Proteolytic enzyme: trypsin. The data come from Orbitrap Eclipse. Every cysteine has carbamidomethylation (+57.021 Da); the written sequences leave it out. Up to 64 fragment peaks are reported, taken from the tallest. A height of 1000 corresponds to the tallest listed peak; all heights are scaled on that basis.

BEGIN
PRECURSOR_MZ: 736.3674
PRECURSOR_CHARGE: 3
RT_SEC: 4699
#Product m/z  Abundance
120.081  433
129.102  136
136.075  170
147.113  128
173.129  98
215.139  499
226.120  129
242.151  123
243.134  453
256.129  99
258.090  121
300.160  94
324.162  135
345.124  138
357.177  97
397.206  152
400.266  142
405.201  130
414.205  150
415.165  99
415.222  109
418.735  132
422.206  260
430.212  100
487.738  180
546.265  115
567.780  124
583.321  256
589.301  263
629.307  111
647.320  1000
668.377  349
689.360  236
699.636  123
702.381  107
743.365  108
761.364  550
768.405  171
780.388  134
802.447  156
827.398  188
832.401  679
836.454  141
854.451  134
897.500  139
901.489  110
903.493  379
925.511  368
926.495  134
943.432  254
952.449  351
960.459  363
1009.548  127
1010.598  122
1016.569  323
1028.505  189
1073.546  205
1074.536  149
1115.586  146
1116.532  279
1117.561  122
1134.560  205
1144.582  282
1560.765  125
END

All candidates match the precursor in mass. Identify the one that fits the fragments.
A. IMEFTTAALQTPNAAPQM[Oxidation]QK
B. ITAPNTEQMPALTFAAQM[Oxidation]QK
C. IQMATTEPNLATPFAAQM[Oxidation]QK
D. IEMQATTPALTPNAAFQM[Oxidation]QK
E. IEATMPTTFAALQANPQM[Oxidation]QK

Which one? E, IEATMPTTFAALQANPQM[Oxidation]QK. Matched b and y fragment ions: 5 for A, 3 for B, 3 for C, 3 for D and 14 for E.

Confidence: high, 99%
Annotated peaks: 120.081 (F immonium), 129.102 (y1-H2O), 147.113 (y1), 215.139 (a2), 226.120 (int. PQ), 242.151 (int. LQ), 243.134 (b2), 324.162 (y5^2), 397.206 (b4-H2O), 415.222 (b4), 422.206 (y3), 546.265 (b5), 583.321 (y5-CH4SO), 589.301 (int. PTTFAA), 647.320 (y5), 761.364 (y6), 768.405 (y7-CH4SO), 827.398 (b8-H2O), 832.401 (y7), 943.432 (y8-NH3), 960.459 (y8), 1009.548 (y9-CH4SO), 1073.546 (y9), 1116.532 (b11-H2O), 1134.560 (b11), 1144.582 (y10), 1560.765 (b15)